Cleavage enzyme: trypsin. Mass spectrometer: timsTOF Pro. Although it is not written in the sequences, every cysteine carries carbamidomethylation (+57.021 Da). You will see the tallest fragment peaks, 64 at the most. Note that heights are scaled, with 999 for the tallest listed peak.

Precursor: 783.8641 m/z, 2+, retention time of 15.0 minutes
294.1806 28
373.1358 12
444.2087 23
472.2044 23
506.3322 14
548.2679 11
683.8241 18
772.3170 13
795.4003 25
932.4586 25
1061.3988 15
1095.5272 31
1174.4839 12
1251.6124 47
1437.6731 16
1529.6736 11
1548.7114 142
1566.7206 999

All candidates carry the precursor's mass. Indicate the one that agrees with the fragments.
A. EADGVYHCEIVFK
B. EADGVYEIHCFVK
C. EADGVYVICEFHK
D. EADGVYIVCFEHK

A, sequence EADGVYHCEIVFK.

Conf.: confident, 99%
Identified fragments:
ion	m/z
y2	294.18
y4	506.33
y6	795.40
y7	932.46
y8	1095.53
y8++	548.27
y10	1251.61
y11++	683.82
y12	1437.67
b4	373.14
b5	472.20
b7	772.32
b9	1061.40
b10	1174.48
a5	444.21
precursor	1566.72